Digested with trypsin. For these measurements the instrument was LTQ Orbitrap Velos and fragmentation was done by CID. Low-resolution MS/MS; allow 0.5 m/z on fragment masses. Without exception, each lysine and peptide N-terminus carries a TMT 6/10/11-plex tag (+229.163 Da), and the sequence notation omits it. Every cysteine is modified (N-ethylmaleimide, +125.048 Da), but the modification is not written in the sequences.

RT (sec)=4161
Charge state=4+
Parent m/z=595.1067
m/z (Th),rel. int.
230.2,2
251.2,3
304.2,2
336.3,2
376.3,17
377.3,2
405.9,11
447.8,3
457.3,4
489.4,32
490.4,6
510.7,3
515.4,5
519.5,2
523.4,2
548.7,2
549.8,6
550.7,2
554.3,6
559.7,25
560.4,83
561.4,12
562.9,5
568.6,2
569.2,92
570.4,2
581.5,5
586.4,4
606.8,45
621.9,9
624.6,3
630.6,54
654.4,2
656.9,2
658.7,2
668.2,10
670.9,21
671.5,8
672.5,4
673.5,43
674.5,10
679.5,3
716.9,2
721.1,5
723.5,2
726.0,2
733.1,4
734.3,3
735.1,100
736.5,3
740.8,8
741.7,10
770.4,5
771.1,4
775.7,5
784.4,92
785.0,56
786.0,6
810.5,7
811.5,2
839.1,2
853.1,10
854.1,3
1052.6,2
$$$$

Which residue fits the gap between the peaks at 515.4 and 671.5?
It works out to 156.1, which fits arginine (R) (residue mass 156.1).

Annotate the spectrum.
376.3 y1 +K; 489.4 y2 +L; 560.4 y3 +A; 673.5 y4 +L; 810.5 y5 +H; 405.9 y5++; 519.5 y7++ +QV; 733.1 y11++; 621.9 y14+++ +RLE; 515.4 b3 +VAD; 671.5 b4 +R; 457.3 b6++ +LE; 549.8 b8++ +AN; 670.9 b10++ +LE; 735.1 b11++ +Q; 853.1 b13++ +VH; 569.2 b13+++; 630.6 b15+++ +LA; 668.2 b16+++ +L; 606.8 b9++ or b14+++; 784.4 b12++ or b5; 377.3 y1 isotope; 490.4 y2 isotope; 561.4 y3 isotope; 672.5 b4 isotope; 674.5 y4 isotope; 811.5 y5 isotope

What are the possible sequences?
VADRLEANLEQVHLALK
Confidence: very strong, 99%
Competing matches: -

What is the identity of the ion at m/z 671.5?
m/z 671.5 is assigned as b4, that is, the first 4 residues (VADR), charge 1+.